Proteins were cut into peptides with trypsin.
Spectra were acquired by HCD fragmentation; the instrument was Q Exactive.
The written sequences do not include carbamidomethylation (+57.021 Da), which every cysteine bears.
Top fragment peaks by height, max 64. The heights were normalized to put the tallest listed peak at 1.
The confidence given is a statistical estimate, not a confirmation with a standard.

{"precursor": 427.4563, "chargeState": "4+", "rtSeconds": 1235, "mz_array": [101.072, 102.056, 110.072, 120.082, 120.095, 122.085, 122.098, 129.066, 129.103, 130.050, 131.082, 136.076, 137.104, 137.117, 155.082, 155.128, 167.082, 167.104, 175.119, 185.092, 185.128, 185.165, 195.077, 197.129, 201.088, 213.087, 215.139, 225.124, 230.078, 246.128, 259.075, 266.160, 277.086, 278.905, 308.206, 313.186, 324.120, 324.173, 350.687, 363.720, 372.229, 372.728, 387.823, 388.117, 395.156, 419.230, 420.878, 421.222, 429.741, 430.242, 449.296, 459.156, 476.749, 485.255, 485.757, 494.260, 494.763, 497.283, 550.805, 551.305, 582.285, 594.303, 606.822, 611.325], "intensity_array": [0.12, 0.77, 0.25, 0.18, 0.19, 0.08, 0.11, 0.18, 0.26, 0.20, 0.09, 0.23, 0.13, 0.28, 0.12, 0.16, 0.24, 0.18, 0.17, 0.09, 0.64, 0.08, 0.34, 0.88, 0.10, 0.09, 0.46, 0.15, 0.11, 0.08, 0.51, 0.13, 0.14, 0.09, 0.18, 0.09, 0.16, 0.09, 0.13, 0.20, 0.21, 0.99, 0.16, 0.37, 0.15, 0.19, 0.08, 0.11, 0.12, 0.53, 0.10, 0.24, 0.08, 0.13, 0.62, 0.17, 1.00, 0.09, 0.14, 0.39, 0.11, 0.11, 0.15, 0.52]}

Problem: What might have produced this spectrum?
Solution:
1) EM(+15.99)EAELEDER(+10.01)K(+8.01)QR(+10.01) (confidence 0.99)

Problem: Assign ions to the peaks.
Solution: 101.072: Imm-Q; 102.056: a1; 185.128: y1; 201.088: internal-EA; 213.087: b2-64; 259.075: b2-18; 277.086: b2; 308.206: y4(2+); 313.186: y2; 363.720: y5-18(2+); 372.728: y5(2+); 388.117: b3-18; 430.242: y6(2+); 449.296: y3; 459.156: b4-18; 485.757: y7-18(2+); 494.763: y7(2+); 551.305: y8(2+); 606.822: y9-18(2+)